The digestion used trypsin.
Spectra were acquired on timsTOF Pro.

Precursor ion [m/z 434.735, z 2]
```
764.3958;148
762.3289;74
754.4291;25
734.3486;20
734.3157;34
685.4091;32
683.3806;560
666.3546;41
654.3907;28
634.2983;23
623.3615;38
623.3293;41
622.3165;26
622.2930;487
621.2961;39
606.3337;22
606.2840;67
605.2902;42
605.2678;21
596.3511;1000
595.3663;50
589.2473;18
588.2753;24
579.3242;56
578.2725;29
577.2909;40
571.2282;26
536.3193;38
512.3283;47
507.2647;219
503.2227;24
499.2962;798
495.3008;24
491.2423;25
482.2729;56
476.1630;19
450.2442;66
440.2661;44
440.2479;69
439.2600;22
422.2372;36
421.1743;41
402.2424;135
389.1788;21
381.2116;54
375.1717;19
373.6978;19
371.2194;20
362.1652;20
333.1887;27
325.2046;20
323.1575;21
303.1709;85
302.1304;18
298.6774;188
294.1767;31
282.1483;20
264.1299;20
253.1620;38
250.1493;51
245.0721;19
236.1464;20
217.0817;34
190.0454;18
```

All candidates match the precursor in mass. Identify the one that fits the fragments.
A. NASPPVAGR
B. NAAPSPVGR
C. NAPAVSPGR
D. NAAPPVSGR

(A)

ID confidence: very high, 99%
Peak labels: 596.3511 [y6] | 499.2962 [y5] | 683.3806 [y7] | 298.6774 [y6^2] | 402.2424 [y4] | 303.1709 [y3] | 482.2729 [y5-NH3] | 579.3242 [y6-NH3] | 381.2116 [internal SPPV] | 250.1493 [y5^2] | 666.3546 [y7-NH3] | 422.2372 [internal PPVAG] | 333.1887 [y7-H2O^2] | 754.4291 [y8]